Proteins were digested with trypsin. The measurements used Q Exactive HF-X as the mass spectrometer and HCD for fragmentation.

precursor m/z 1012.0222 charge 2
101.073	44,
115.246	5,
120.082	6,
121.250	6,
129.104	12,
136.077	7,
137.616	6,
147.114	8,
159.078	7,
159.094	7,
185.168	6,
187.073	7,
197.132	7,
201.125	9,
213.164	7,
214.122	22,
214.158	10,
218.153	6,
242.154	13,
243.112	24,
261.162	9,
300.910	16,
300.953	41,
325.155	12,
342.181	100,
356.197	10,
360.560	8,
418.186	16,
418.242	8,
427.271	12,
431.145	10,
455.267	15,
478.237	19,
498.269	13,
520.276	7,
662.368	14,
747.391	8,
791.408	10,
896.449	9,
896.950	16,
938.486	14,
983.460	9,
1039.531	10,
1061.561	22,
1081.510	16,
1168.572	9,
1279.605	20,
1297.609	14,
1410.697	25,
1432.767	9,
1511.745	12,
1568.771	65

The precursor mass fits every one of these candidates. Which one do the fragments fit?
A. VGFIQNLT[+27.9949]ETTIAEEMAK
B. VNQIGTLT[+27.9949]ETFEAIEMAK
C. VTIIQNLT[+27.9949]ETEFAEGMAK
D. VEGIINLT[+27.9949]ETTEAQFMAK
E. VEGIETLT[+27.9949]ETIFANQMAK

B: VNQIGTLT[+27.9949]ETFEAIEMAK. b and y ions matched: 4 for A, 13 for B, 4 for C, 2 for D and 2 for E.

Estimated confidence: fairly confident, 90%
Fragment assignments: 147.114 (y1 +K); 218.153 (y2 +A); 478.237 (y4 +EM); 662.368 (y6 +AI); 791.408 (y7 +E); 938.486 (y8 +F); 1039.531 (y9 +T); 520.276 (y9++); 1168.572 (y10 +E); 1297.609 (y11 +T[+27.9949]); 1410.697 (y12 +L); 1511.745 (y13 +T); 1568.771 (y14 +G); 214.122 (b2 +VN); 342.181 (b3 +Q); 455.267 (b4 +I); 129.104 (y1-H2O); 201.125 (y2-NH3); 1279.605 (y11-H2O); 896.449 (y16-H2O++); 896.950 (y16-NH3++); 325.155 (b3-NH3); 427.271 (a4); 159.078 (internal-GT); 214.158 (internal-QI-CO); 242.154 (internal-QI); 243.112 (internal-NQ); 356.197 (internal-NQI); 101.073 (immonium Q); 120.082 (immonium F)